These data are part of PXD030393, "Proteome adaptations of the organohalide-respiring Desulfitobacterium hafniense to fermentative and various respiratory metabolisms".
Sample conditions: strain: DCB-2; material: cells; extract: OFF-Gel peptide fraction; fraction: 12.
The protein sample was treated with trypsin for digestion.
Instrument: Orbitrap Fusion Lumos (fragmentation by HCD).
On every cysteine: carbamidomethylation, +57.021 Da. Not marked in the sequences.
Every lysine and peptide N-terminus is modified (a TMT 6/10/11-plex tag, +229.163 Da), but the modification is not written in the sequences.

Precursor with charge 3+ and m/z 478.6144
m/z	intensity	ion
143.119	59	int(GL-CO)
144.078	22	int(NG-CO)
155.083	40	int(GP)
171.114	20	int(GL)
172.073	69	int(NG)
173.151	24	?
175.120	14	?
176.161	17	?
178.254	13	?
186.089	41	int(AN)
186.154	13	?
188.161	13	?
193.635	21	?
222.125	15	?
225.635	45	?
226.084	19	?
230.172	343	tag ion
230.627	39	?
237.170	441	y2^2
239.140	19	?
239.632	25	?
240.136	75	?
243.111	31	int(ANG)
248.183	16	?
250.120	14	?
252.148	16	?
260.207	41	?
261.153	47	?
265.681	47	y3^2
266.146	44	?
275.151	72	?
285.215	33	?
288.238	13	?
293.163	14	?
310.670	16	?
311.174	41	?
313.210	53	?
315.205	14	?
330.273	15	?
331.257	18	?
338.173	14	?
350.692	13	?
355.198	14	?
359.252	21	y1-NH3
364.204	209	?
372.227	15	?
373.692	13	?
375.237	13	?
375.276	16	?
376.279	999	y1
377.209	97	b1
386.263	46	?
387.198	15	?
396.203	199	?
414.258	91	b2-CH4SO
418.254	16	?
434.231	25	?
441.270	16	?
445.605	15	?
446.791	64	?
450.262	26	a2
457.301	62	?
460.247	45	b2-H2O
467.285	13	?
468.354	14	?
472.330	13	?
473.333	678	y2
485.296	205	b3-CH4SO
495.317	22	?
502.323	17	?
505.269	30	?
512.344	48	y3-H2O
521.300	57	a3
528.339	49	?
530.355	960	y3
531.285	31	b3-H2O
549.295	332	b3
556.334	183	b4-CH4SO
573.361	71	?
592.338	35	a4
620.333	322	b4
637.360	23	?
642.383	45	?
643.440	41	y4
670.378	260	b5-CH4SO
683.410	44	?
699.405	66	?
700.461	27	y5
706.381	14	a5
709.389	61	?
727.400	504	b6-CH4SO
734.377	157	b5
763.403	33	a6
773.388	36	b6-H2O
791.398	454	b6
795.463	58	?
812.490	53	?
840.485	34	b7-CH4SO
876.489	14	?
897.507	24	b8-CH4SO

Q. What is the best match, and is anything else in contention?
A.
1. M(ox)TAANGLGPK 0.99

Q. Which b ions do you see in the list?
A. b1, b3, b4, b5 and b6.

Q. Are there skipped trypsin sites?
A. Zero.